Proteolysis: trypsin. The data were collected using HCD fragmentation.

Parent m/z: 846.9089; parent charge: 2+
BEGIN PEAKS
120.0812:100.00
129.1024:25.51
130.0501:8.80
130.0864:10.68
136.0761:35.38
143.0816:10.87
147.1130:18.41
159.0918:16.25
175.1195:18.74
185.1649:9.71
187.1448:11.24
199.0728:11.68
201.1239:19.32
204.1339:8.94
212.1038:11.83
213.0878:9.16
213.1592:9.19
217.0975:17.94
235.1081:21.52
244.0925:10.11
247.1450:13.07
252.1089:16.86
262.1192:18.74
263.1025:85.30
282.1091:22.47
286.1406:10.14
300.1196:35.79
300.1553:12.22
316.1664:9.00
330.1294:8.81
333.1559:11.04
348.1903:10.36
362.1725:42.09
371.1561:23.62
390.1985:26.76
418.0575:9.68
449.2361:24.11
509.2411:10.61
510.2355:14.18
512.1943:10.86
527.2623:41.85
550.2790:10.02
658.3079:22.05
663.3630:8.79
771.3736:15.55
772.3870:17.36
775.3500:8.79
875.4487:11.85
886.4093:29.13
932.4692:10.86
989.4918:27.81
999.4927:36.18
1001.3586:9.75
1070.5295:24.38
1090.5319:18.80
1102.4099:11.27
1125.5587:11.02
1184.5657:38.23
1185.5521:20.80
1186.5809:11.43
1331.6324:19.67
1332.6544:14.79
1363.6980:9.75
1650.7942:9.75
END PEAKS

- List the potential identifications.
  FDVFNALDLMHNEK, very high

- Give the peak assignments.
  - 120.0812: imm. F
- 129.1024: y1-H2O
- 130.0864: y1-NH3
- 147.1130: y1
- 235.1081: a2
- 244.0925: int. NE
- 247.1450: int. VF
- 252.1089: int. HN
- 262.1192: int. FN
- 263.1025: b2
- 300.1553: int. ALD
- 333.1559: int. FNA
- 362.1725: b3
- 390.1985: y3
- 509.2411: b4
- 510.2355: y4-NH3
- 512.1943: int. MHNE
- 527.2623: y4
- 658.3079: y5
- 771.3736: y6
- 886.4093: y7
- 999.4927: y8
- 1070.5295: y9
- 1184.5657: y10
- 1331.6324: y11

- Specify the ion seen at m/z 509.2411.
  Ion b4 is the peak at m/z 509.2411: the first 4 residues (FDVF), charge 1+.

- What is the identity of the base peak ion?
  The ion observed at m/z 120.0812 is imm. F. It represents the immonium ion of phenylalanine.

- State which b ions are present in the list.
  b2, b3 and b4.

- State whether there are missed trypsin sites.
  It has none.